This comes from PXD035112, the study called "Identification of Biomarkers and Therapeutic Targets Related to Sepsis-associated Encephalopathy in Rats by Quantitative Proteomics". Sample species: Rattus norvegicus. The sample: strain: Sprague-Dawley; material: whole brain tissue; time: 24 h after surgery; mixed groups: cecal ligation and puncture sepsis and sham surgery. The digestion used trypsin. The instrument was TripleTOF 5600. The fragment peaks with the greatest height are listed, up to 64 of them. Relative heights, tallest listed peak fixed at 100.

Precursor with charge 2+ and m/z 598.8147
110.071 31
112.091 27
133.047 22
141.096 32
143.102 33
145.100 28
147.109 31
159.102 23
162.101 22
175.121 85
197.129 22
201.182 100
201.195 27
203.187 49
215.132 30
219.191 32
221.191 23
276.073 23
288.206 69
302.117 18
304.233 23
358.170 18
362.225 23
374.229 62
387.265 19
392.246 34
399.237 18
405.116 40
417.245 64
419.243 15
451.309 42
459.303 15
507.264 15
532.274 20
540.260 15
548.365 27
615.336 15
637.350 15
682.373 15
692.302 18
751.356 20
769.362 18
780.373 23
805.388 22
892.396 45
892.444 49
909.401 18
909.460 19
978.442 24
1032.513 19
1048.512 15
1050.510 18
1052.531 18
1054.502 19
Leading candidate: [+304.2054]-SLC[+57.0215]DELR
Match probability: 99%
Monoisotopic mass: 1195.6174 Da; Error: -2.1 ppm; Explained intensity: 23%; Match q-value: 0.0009; Source protein: Microtubule-associated protein 1S (Map1s, P0C5W1); Residues the ladder does not order: none
What each peak is:
110.071 31 unassigned
112.091 27 unassigned
133.047 22 unassigned
141.096 32 unassigned
143.102 33 unassigned
145.100 28 unassigned
147.109 31 unassigned
159.102 23 unassigned
162.101 22 unassigned
175.121 85 y1+
197.129 22 unassigned
201.182 100 unassigned
201.195 27 unassigned
203.187 49 unassigned
215.132 30 unassigned
219.191 32 unassigned
221.191 23 unassigned
276.073 23 unassigned
288.206 69 y2+
302.117 18 unassigned
304.233 23 unassigned
358.170 18 unassigned
362.225 23 unassigned
374.229 62 unassigned
387.265 19 unassigned
392.246 34 b1+
399.237 18 y3-H2O+
405.116 40 unassigned
417.245 64 y3+
419.243 15 unassigned
451.309 42 unassigned
459.303 15 unassigned
507.264 15 unassigned
532.274 20 y4+
540.260 15 unassigned
548.365 27 unassigned
615.336 15 unassigned
637.350 15 unassigned
682.373 15 unassigned
692.302 18 y5+
751.356 20 unassigned
769.362 18 unassigned
780.373 23 b4+
805.388 22 y6+
892.396 45 unassigned
892.444 49 unassigned
909.401 18 unassigned
909.460 19 unassigned
978.442 24 unassigned
1032.513 19 unassigned
1048.512 15 unassigned
1050.510 18 unassigned
1052.531 18 unassigned
1054.502 19 unassigned